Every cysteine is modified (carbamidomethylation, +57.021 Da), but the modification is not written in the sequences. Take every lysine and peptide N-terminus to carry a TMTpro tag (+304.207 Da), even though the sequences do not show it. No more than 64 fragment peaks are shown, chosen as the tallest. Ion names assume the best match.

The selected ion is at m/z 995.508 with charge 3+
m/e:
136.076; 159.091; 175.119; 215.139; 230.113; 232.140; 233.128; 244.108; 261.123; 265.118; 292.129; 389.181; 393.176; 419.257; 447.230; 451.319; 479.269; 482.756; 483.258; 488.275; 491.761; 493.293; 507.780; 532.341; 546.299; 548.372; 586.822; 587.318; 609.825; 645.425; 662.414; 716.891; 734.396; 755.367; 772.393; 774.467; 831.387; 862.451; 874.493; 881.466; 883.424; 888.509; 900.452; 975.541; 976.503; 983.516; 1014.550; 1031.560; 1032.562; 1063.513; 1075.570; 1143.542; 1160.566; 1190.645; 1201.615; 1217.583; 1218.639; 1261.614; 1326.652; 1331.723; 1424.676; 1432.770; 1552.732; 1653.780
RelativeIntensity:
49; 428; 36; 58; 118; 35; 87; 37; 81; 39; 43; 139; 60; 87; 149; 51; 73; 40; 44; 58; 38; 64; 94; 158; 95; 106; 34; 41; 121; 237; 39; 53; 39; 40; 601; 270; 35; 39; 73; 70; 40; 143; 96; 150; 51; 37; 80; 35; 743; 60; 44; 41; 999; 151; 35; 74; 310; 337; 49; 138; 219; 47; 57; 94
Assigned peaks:
136.08: imm Y
159.09: imm W
175.12: y1
215.14: int(IT)
230.11: int(TQ)
232.14: y2
233.13: int(PY-CO)
244.11: int(GW)
261.12: int(PY)
265.12: int(YT)
292.13: int(QY)
389.18: int(PYQ)
393.18: int(TQY)
419.26: b1
447.23: y4
532.34: b2
546.30: y5
645.43: b3
755.37: y7-NH3
772.39: y7
774.47: b4
883.42: y8-NH3
888.51: b5
900.45: y8
975.54: b6
1014.55: b7-H2O
1032.56: b7
1063.51: y9
1143.54: y10-NH3
1160.57: y10
1190.65: a8
1201.62: b8-NH3
1218.64: b8
1261.61: y11
1331.72: b9
1424.68: y12
1432.77: b10
1552.73: y13
1653.78: y14
Peptide: NLLENSGWITQYTPYQPEVSQGR
Est. probability: 99%
Mods: only the fixed ones
Molecular formula: C127[13C]7H203N33[15N]2O42
Calculated monoisotopic mass: 2983.5000 Da
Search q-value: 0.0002
Source protein: Glycine dehydrogenase (decarboxylating), mitochondrial (GLDC, P23378)
Protein positions: 150-172
Protein's organism: Homo sapiens
Measured neutral mass: 2983.502 Da
Order not shown by the fragments: P17-E18, S20-Q21

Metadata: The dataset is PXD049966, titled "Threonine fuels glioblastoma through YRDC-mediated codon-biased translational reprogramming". The sample was obtained from Homo sapiens. Experimental condition: strain: GSC456; material: glioblastoma stem cells; health: glioblastoma; fraction: 04. For digestion, trypsin was used. Acquisition details: instrument Orbitrap Fusion Lumos, fragmentation HCD.